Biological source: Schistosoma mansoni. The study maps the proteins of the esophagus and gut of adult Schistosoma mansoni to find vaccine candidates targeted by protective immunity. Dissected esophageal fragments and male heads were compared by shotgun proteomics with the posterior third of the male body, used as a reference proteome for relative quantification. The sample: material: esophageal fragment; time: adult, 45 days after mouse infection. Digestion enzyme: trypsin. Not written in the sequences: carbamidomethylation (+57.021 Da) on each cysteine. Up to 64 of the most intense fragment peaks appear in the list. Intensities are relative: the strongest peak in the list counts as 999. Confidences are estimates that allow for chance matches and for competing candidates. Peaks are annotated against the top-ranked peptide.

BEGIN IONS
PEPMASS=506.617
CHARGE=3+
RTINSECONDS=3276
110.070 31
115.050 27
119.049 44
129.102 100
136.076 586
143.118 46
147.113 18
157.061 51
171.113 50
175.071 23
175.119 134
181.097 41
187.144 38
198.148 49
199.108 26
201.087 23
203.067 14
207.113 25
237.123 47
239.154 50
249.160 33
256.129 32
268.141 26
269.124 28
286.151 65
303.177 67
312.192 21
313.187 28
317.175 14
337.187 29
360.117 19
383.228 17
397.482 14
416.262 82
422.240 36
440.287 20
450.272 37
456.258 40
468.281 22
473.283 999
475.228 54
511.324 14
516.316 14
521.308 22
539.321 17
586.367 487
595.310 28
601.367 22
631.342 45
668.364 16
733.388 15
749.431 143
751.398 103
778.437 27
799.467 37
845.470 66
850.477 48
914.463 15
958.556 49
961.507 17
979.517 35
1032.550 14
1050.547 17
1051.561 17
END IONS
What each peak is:
y1: 175.119
y2: 303.177
y3: 416.262
y4: 473.283
y5: 586.367
y6: 749.431
y7: 850.477
y8: 979.517
b5: 468.281
b6: 539.321
b7: 668.364
y2-NH3: 286.151
y4-NH3: 456.258
y8-H2O: 961.507
y9-H2O: 1032.550
b4-H2O: 337.187
b5-H2O: 450.272
b6-H2O: 521.308
b8-H2O: 751.398
b9-H2O: 914.463
a2: 129.102
a5: 440.287
a6: 511.324
internal-IG-CO: 143.118
internal-IG: 171.113
internal-PT-H2O: 181.097
internal-PT: 199.108
internal-AE: 201.087
internal-GPT: 256.129
internal-PTL: 312.192
internal-PTLA: 383.228
immonium Y: 136.076
Rank 1: VGPTLAETYIGIQR
P(correct): 99%
Elemental formula: C68H112N18O21
Monoisotopic mass: 1516.8249 Da
Explained intensity: 77%
Backbone bonds with an ion: 9 of 13
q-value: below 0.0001
Source protein: Transforming growth factor-beta-induced protein ig-h3 (A0A3Q0KT37)
Species: Schistosoma mansoni
Precursor neutral mass: 1516.829 Da
Residues whose order the peaks leave open: V1-L5